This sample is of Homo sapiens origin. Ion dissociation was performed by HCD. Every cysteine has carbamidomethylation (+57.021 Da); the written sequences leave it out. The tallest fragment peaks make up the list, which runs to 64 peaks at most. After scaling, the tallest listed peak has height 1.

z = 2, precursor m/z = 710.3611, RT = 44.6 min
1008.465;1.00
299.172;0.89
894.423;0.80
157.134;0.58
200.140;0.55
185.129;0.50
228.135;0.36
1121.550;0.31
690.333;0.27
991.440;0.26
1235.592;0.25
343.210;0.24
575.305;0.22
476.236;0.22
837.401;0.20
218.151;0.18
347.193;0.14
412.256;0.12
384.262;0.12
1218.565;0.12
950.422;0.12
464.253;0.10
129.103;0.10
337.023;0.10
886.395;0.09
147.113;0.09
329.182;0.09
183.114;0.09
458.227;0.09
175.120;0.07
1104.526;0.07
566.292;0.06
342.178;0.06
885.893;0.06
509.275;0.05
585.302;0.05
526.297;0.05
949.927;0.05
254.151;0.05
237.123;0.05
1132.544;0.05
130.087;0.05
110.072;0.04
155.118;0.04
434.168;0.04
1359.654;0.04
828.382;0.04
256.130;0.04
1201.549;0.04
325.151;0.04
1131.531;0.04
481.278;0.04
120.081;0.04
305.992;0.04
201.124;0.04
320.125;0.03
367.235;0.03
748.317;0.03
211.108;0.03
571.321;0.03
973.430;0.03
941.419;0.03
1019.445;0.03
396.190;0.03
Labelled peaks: 147.11 y1 +K; 218.15 y2 +A; 347.19 y3 +E; 476.24 y4 +E; 575.31 y5 +V; 690.33 y6 +D; 837.40 y7 +F; 894.42 y8 +G; 1008.47 y9 +N; 1121.55 y10 +L; 1235.59 y11 +N; 185.13 b2 +AL; 299.17 b3 +N; 412.26 b4 +L; 526.30 b5 +N; 129.10 y1-H2O; 130.09 y1-NH3; 200.14 y2-H2O; 201.12 y2-NH3; 329.18 y3-H2O; 458.23 y4-H2O; 991.44 y9-NH3; 1104.53 y10-NH3; 1218.57 y11-NH3; 509.28 b5-NH3; 566.29 b6-NH3; 157.13 a2; 384.26 a4; 228.14 int. LN; 320.13 int. GFD; 342.18 int. NLN; 434.17 int. NGFD; 120.08 immonium F
Peptide: ALNLNGFDVEEAK
Conf.: 0.99
Modifications: none
Chemical formula: C62H98N16O22
Calculated mass: 1418.7042 Da
Error: +2.5 ppm
Explained intensity: 82%
Cleavages seen: 11 of 12
Organism: Homo sapiens
Observed mass: 1418.708 Da